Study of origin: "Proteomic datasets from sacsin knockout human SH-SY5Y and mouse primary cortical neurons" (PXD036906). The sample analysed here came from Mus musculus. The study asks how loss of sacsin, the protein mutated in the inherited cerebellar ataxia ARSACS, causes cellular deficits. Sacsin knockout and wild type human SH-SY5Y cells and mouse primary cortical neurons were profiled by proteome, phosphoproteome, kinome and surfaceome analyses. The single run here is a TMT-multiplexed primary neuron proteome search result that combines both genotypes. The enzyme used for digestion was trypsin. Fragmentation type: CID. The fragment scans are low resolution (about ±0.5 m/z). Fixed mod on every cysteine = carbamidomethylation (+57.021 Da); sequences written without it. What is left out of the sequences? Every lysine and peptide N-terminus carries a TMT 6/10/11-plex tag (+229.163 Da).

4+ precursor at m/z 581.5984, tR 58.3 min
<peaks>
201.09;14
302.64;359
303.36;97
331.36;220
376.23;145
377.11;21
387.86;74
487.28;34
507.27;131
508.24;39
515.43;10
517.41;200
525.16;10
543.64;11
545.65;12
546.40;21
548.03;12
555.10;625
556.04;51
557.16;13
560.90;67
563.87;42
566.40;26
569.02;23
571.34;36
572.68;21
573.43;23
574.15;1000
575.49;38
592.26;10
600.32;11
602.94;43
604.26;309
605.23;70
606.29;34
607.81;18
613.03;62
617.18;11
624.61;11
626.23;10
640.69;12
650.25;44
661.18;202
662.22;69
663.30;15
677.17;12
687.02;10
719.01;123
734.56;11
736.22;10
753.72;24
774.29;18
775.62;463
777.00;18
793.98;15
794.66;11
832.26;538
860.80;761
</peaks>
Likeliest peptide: QEIHYARPVIILGPMK
Posterior probability: 99%
PTMs: only the fixed ones
Elemental formula: C102[13C]8H181N25[15N]2O25S
Theoretical neutral mass: 2322.3652 Da
Explained intensity: 84%
Bonds covered: 7 of 15
Source protein: Disks large homolog 3 (Dlg3, P70175)
Location: 654-669
Organism: Mus musculus
Observed mass: 2322.364 Da
Order not shown by the fragments: Q1-E2, I3-I10
Interpreted peaks:
y3^2	302.64
y4^2	331.36
y1	376.23
y1 iso1	377.11
y5^2	387.86
b2	487.28
y2	507.27
y2 iso1	508.24
b11^3	517.41
b12^3	555.10
b13^3	574.15
y3	604.26
y3 iso1	605.23
y4	661.18
b10^2	719.01
b11^2	775.62
b12^2	832.26
b13^2	860.80